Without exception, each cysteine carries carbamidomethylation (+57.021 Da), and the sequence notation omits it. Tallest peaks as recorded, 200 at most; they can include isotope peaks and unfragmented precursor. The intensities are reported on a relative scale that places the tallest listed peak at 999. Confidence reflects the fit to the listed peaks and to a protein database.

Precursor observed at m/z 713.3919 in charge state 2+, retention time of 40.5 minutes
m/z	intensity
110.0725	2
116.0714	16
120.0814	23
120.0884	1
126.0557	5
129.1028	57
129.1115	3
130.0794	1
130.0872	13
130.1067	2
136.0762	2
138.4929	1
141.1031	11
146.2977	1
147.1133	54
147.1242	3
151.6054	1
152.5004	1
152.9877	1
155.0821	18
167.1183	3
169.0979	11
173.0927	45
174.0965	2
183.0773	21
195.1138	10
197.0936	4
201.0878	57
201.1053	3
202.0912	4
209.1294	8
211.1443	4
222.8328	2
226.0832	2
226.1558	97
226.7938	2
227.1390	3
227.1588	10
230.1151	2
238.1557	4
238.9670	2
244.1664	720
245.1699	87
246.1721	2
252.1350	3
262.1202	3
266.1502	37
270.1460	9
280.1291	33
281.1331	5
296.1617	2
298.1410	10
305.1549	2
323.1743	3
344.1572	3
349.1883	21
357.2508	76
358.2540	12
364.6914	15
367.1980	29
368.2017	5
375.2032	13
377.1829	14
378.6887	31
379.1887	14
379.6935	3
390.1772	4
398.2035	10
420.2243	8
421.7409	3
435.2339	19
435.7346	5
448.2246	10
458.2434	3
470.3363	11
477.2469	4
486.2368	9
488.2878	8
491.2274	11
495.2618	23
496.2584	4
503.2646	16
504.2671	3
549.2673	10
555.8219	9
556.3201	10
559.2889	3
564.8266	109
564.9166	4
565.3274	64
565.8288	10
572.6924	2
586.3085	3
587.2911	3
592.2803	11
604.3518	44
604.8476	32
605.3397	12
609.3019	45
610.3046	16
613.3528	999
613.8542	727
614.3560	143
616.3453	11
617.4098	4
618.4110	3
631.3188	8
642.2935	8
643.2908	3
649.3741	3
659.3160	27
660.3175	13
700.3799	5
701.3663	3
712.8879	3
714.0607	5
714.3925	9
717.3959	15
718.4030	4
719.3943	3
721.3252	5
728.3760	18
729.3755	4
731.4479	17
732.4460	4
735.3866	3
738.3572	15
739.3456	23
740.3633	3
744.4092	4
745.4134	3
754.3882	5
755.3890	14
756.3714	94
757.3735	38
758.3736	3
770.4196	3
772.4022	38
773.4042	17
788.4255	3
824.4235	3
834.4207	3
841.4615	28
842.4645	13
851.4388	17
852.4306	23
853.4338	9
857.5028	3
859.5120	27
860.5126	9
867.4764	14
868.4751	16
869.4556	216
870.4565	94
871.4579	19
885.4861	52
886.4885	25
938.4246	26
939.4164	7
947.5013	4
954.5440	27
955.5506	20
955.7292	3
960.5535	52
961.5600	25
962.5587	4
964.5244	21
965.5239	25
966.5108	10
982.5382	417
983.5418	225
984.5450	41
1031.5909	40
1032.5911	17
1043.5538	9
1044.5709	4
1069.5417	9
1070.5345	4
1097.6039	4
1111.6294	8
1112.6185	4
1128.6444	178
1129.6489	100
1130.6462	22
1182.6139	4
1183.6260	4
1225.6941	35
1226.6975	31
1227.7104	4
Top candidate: EAPPATQNFIIPK
Probability: 99%
Precursor mass error: +2.0 ppm; Cleavages seen: 11 of 12
Peaks accounted for: imm F (120.0814), y_1-H2O (129.1028), y_1-NH3 (130.0872), int AP-CO (141.1031), y_1 (147.1133), int PP-CO (167.1183), int AP (169.0979), a_2 (173.0927), a_2 isotope (174.0965), b_2-H2O (183.0773), int PP (195.1138), b_2 (201.0878), b_2 isotope (202.0912), int IP (211.1443), y_2-H2O (226.1558), y_2-NH3 (227.1390), y_2-H2O isotope (227.1588), int TQ (230.1151), y_2 (244.1664), y_2 isotope (245.1699), y_2 2nd isotope (246.1721), int NF (262.1202), int APP (266.1502), a_3 (270.1460), b_3-H2O (280.1291), b_3-H2O isotope (281.1331), b_3 (298.1410), int TQN (344.1572), y_3 (357.2508), y_3 isotope (358.2540), int PPAT (367.1980), int PPAT isotope (368.2017), int NFI (375.2032), b_4-H2O (377.1829), int QNF (390.1772), int PATQ (398.2035), y_7-NH3++ (421.7409), b_5-H2O (448.2246), y_4 (470.3363), int NFII (488.2878), int TQNF (491.2274), int PPATQ (495.2618), int QNFI (503.2646), int QNFI isotope (504.2671), b_6-H2O (549.2673), y_10-H2O++ (555.8219), y_10-H2O++ isotope (556.3201), y_10++ (564.8266), y_10++ isotope (565.3274), y_10++ 2nd isotope (565.8288), y_11-H2O++ (604.3518), int PPATQN (609.3019), int PPATQN isotope (610.3046), y_11++ (613.3528), y_11++ isotope (613.8542), y_11++ 2nd isotope (614.3560), y_5 (617.4098), y_5 isotope (618.4110), int PATQNF (659.3160), int PATQNF isotope (660.3175), y_6 (731.4479), y_6 isotope (732.4460), y_7 (859.5120), y_7 isotope (860.5126), b_9-NH3 (939.4164), y_8 (960.5535), y_8 isotope (961.5600), y_8 2nd isotope (962.5587), y_9 (1031.5909), y_9 isotope (1032.5911), b_10 (1069.5417), y_10 (1128.6444), y_10 isotope (1129.6489), y_10 2nd isotope (1130.6462), b_11 (1182.6139), b_11 isotope (1183.6260), y_11 (1225.6941), y_11 isotope (1226.6975), y_11 2nd isotope (1227.7104)

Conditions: Origin (species): Homo sapiens. Fragmentation method: HCD.